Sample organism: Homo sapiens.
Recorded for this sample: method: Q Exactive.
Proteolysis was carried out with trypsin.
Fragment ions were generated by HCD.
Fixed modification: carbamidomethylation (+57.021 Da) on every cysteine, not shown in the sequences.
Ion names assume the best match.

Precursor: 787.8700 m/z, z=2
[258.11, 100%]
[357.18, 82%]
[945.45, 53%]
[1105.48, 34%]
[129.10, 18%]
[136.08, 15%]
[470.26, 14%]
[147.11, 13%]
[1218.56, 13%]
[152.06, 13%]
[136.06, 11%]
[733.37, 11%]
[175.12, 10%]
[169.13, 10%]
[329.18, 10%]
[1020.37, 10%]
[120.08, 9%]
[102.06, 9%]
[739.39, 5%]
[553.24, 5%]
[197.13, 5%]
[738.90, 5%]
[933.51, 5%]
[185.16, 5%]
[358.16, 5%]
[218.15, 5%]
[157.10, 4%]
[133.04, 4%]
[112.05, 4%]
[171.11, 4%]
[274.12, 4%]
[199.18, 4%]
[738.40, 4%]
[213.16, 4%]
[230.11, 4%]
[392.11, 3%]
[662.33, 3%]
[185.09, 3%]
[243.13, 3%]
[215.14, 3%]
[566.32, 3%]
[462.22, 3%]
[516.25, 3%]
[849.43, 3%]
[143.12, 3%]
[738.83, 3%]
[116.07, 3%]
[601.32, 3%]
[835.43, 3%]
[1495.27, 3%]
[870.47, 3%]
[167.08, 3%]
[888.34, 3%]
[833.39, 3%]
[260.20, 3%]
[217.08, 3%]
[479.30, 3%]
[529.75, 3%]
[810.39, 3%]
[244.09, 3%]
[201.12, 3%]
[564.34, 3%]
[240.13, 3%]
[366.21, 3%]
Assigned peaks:
102.06 → imm. E
129.10 → y1-H2O
133.04 → imm. C(cam)
147.11 → y1
185.16 → internal-VI-CO
201.12 → y2-NH3
213.16 → internal-VI
215.14 → internal-LE-CO
218.15 → y2
230.11 → a2
243.13 → internal-LE
258.11 → b2
274.12 → internal-IC
329.18 → a3
357.18 → b3
358.16 → internal-LED
462.22 → y4
470.26 → b4
553.24 → y10^2
662.33 → y6
733.37 → y7
945.45 → y9
1105.48 → y10
1218.56 → y11
Peptide call: (carb)-DVVICPDASLEDAK (99%)
Modifications: carbamylation on the N-terminus; Monoisotopic mass: 1573.7294 Da; Error: -2.5 ppm; Cleavages seen: 9 of 13; Source protein: Parkinson disease protein 7 (PARK7, Q99497); Residues: 49-62; Organism: Homo sapiens